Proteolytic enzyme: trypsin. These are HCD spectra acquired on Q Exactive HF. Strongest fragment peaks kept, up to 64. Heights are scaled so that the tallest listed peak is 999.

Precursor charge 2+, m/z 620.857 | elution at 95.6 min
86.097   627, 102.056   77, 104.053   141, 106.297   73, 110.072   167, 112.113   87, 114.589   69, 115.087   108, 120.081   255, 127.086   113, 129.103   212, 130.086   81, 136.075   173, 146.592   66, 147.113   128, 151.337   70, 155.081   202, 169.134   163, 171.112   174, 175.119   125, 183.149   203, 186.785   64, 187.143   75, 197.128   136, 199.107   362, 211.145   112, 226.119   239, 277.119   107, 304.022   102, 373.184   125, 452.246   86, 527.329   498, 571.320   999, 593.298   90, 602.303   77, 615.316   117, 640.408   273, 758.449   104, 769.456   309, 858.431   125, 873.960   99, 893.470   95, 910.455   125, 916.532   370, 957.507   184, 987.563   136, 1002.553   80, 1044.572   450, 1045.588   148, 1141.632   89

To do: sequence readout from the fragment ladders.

The neutral mass of the precursor (m/z 620.857, 2+) is 1239.699 Da.

y ladder from the C-terminus, baseline water + proton = 19.018:
y1 175.119: +156.101 = R
y? 527.329: +352.210 = a gap of unknown composition
y? 640.408: +113.079 = L/I
y? 769.456: +129.048 = E
y? 916.532: +147.076 = F
y? 987.563: +71.031 = A
y? 1044.572: +57.009 = G
y? 1141.632: +97.060 = P
From: last y ion; to: whole peptide (MH+); difference: 99.07 = V

Together the steps give VPGAFEL[352.210]R, with each open stretch written as its mass. Read L as L or I.

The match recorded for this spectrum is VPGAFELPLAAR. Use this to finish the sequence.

- PLAA: calculated 352.211, observed 352.210
Whole peptide: calculated 1239.698 Da, measured 1239.699.

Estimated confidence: 0.99
Peak labels:
  571.320 y11^2+
  86.097 immonium L/I
  527.329 y5
  1044.572 y10
  916.532 y8
  769.456 y7
  640.408 y6
  120.081 immonium F
  226.119 internal PGA
  183.149 internal LP-28
  155.081 internal PG
  169.134 a2
  197.128 b2
  987.563 y9
  373.184 internal PGAF
  175.119 y1
  615.316 internal PGAFEL
  127.086 internal PG-28
  211.145 internal LP
  277.119 internal FE
  1141.632 y11
  102.056 immonium E